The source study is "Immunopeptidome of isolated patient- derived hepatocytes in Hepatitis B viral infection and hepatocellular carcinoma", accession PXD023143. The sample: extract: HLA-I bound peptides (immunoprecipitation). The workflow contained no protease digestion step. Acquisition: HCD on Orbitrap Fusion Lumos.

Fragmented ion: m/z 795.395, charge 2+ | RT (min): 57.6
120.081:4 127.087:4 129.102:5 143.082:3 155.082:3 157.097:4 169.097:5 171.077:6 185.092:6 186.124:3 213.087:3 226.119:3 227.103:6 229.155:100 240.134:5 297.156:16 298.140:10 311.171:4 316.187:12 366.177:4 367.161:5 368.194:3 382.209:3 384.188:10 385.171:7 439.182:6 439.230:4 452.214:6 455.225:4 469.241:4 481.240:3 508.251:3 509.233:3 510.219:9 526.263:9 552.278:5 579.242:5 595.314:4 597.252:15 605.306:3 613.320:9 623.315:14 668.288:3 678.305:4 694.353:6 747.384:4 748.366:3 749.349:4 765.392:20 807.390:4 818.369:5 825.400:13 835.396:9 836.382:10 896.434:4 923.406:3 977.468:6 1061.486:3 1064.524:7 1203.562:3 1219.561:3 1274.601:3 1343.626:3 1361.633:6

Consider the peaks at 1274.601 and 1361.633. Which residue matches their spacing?
Spacing 87.032 -> serine (S), residue mass 87.032.

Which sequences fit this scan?
AAPAQSPAAPDPEASPL (prob. 0.99)

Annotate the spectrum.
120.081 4 unassigned
127.087 4 unassigned
129.102 5 unassigned
143.082 3 b(2)+
155.082 3 unassigned
157.097 4 int. SP-CO
169.097 5 int. AP
171.077 6 unassigned
185.092 6 int. SP
186.124 3 unassigned
213.087 3 int. PD
226.119 3 unassigned
227.103 6 int. PE
229.155 100 y(2)+
240.134 5 b(3)+
297.156 16 int. PAQ
298.140 10 int. PEA
311.171 4 b(4)+
316.187 12 y(3)+
366.177 4 unassigned
367.161 5 unassigned
368.194 3 int. APAQ
382.209 3 unassigned
384.188 10 int. PAQS
385.171 7 int. PEAS
439.182 6 int. PDPE
439.230 4 b(5)+
452.214 6 int. PAAPD
455.225 4 unassigned
469.241 4 unassigned
481.240 3 int. PAQSP
508.251 3 b(6)-H2O+
509.233 3 b(6)-NH3+
510.219 9 int. PDPEA
526.263 9 b(6)+
552.278 5 int. PAQSPA
579.242 5 unassigned
595.314 4 y(6)-H2O+
597.252 15 int. PDPEAS
605.306 3 b(7)-H2O+
613.320 9 y(6)+
623.315 14 b(7)+
668.288 3 unassigned
678.305 4 unassigned
694.353 6 b(8)+
747.384 4 b(9)-H2O+
748.366 3 b(9)-NH3+
749.349 4 unassigned
765.392 20 b(9)+
807.390 4 y(8)-H2O+
818.369 5 unassigned
825.400 13 y(8)+
835.396 9 unassigned
836.382 10 unassigned
896.434 4 y(9)+
923.406 3 unassigned
977.468 6 b(11)+
1061.486 3 unassigned
1064.524 7 y(11)+
1203.562 3 b(13)+
1219.561 3 unassigned
1274.601 3 b(14)+
1343.626 3 b(15)-H2O+
1361.633 6 b(15)+

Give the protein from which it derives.
Serine beta-lactamase-like protein LACTB, mitochondrial (LACTB, P83111), residues 63 to 79.